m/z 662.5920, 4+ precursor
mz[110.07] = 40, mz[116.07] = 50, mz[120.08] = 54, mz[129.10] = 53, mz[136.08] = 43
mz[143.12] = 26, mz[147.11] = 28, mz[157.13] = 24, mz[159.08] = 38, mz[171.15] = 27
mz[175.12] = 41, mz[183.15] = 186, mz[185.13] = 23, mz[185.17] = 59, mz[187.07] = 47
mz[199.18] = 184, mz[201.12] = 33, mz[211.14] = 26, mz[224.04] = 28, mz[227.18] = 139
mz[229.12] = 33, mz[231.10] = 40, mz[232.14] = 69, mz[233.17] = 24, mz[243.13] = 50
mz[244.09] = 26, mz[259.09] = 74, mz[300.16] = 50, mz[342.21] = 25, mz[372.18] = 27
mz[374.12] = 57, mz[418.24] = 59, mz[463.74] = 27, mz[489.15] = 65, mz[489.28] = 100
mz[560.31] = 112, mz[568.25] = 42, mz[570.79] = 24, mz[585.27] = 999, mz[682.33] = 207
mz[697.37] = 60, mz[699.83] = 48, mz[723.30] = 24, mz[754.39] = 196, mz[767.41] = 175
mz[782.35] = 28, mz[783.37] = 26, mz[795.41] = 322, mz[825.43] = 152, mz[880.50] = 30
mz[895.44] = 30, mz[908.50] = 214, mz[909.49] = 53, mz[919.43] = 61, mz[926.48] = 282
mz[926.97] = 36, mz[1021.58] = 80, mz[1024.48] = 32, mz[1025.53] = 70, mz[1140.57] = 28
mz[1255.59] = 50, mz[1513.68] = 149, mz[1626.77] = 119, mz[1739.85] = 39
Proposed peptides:
1. ARGDANPILLIDE[Methyl]DDVTAGHAASVGR, 70%
2. ARGDANPILLIDED[Methyl]DVTAGHAASVGR, 10%
The fragments leave the site open.
Peaks accounted for (first sequence): b6 (585.27), b8 (795.41), y10 (926.48), b9 (908.50), b7 (682.33), y8 (754.39), PI-CO internal (183.15), IL-CO internal (199.18), a8 (767.41), y9 (825.43), y15 (1513.68), IL internal (227.18), y16 (1626.77), y6 (560.31), y5 (489.28), b10 (1021.58), DE[Methyl] internal (259.09), y2 (232.14), DE[Methyl]DD internal (489.15), y7 (697.37), y4 (418.24), DE[Methyl]D internal (374.12), y13 (1255.59), y14(2+) (699.83), DA internal (187.07), b6-NH3 (568.25), y1 (175.12), DE[Methyl]-CO internal (231.10), imm. H (110.07), y17 (1739.85), AS internal (159.08), y18(2+) (926.97), ID internal (229.12), VT internal (201.12), a9 (880.50), y12 (1140.57), y10(2+) (463.74), IDE[Methyl] internal (372.18), PI internal (211.14), GDA internal (244.09), y12(2+) (570.79)

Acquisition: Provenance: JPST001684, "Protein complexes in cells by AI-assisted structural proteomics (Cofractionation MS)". Organism of origin: Bacillus subtilis subsp. subtilis str. 168. Conditions of this sample: strain: 168. Digestion was done with trypsin. Measurements were performed with Q Exactive as the instrument.